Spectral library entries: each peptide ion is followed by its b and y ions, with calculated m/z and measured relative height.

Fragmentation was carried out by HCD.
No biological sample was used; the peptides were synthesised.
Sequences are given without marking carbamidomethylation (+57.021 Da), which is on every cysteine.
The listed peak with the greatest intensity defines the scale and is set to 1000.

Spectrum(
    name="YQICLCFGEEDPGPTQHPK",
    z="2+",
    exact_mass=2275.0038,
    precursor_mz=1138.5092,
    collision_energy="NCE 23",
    peak_mz=[244.166, 292.129, 381.224, 565.244, 678.328, 707.383, 838.359, 861.458, 936.406, 976.485, 985.427, 992.948, 1016.930, 1105.527, 1291.591, 1300.534, 1415.561, 1598.690],
    height=[100, 30, 40, 40, 30, 30, 40, 1000, 100, 110, 40, 150, 110, 30, 100, 40, 400, 30],
    annotation=["y2+", "b2+", "y3+", "b4+", "b5+", "y6+", "b6+", "y8+", "y16++", "y9+", "b7+", "y17++", "b17++", "y10+", "y12+", "b10+", "b11+", "y14+"]
)

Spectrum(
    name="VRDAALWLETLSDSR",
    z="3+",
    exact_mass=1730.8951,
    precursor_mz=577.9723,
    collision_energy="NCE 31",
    peak_mz=[175.119, 262.151, 289.151, 377.178, 406.724, 463.266, 464.210, 513.278, 527.788, 577.294, 578.311, 626.362, 678.342, 807.384, 812.441, 920.468, 925.525, 1054.568, 1106.548, 1155.616],
    height=[40, 580, 30, 120, 160, 70, 570, 170, 30, 330, 280, 870, 670, 690, 1000, 220, 230, 100, 10, 40],
    annotation=["y1+", "y2+", "y5++", "y3+", "b7++", "b8++", "y4+", "b5+", "b9++", "y5+", "b10++", "b6+", "y6+", "y7+", "b7+", "y8+", "b8+", "b9+", "y9+", "b10+"]
)

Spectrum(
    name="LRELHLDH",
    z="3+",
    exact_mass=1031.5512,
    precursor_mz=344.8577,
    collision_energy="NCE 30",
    peak_mz=[156.077, 200.121, 261.127, 270.192, 271.104, 317.669, 325.193, 381.735, 384.188, 399.235, 439.248, 460.241, 512.319, 521.247, 634.331, 649.378],
    height=[1000, 30, 510, 230, 510, 90, 210, 20, 440, 740, 140, 30, 540, 120, 10, 170],
    annotation=["y1+", "b3++", "y4++", "b2+", "y2+", "y5++", "b5++", "b6++", "y3+", "b3+", "b7++", "y7++", "b4+", "y4+", "y5+", "b5+"]
)

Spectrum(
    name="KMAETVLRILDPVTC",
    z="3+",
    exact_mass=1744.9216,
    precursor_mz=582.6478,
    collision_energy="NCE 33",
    peak_mz=[179.048, 260.143, 280.096, 331.180, 460.222, 465.265, 476.217, 521.807, 578.350, 635.863, 684.389, 733.924, 784.447, 1155.692, 1270.719],
    height=[1000, 30, 820, 20, 20, 40, 10, 40, 60, 370, 150, 160, 40, 10, 20],
    annotation=["y1+", "b2+", "y2+", "b3+", "b4+", "b8++", "y4+", "b9++", "b10++", "b11++", "b12++", "b13++", "b14++", "b10+", "b11+"]
)

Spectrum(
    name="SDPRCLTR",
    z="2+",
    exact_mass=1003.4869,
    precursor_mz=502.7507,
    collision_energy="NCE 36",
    peak_mz=[175.119, 353.195, 401.721, 549.281],
    height=[40, 10, 1000, 40],
    annotation=["y1+", "y5++", "y6++", "y4+"]
)

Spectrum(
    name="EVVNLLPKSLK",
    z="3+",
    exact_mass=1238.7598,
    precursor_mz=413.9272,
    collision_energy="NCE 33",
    peak_mz=[147.113, 229.118, 260.197, 286.692, 343.234, 347.229, 399.776, 442.230, 456.797, 475.324, 506.332, 572.377, 685.461, 798.545, 912.588],
    height=[120, 40, 40, 110, 40, 190, 30, 20, 100, 80, 40, 1000, 340, 120, 80],
    annotation=["y1+", "b2+", "y2+", "y5++", "y6++", "y3+", "y7++", "b4+", "y8++", "y4+", "y9++", "y5+", "y6+", "y7+", "y8+"]
)

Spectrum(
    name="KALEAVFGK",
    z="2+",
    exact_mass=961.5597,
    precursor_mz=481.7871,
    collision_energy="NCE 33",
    peak_mz=[147.113, 200.139, 204.134, 313.223, 351.203, 442.266, 450.271, 513.303, 521.308, 612.372, 650.351, 759.440, 763.435, 816.461, 834.472],
    height=[240, 127, 620, 70, 1000, 42, 211, 113, 282, 183, 240, 42, 451, 42, 521],
    annotation=["y1+", "b2+", "y2+", "b3+", "y3+", "b4+", "y4+", "b5+", "y5+", "b6+", "y6+", "b7+", "y7+", "b8+", "y8+"]
)

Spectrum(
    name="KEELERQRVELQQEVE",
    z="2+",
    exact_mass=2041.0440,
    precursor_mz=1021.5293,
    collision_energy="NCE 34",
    peak_mz=[148.060, 247.129, 649.347, 705.889, 707.376, 769.918, 785.415, 828.439, 833.947, 892.961, 898.469, 948.003],
    height=[100, 200, 400, 200, 500, 400, 200, 500, 200, 600, 1000, 300],
    annotation=["y1+", "y2+", "b10++", "b11++", "y11++", "b12++", "b6+", "y13++", "b13++", "y14++", "b14++", "b15++"]
)

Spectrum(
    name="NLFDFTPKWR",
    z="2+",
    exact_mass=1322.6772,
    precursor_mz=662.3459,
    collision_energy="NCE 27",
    peak_mz=[175.119, 228.134, 361.198, 375.203, 417.735, 475.248, 489.293, 490.230, 548.782, 586.346, 605.324, 637.298, 687.394, 738.346, 834.462, 949.489, 1096.557, 1149.573],
    height=[80, 790, 80, 360, 60, 90, 20, 170, 1000, 580, 260, 40, 340, 60, 430, 810, 980, 20],
    annotation=["y1+", "b2+", "y2+", "b3+", "y6++", "y7++", "y3+", "b4+", "y8++", "y4+", "y9++", "b5+", "y5+", "b6+", "y6+", "y7+", "y8+", "b9+"]
)

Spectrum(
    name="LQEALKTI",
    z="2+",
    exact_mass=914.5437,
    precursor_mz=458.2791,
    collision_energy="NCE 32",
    peak_mz=[132.102, 233.150, 242.150, 361.245, 371.193, 392.732, 401.737, 442.230, 474.329, 545.366, 674.408, 784.456, 802.467],
    height=[200, 310, 1000, 660, 160, 450, 50, 150, 170, 290, 630, 150, 150],
    annotation=["y1+", "y2+", "b2+", "y3+", "b3+", "b7++", "y7++", "b4+", "y4+", "y5+", "y6+", "b7+", "y7+"]
)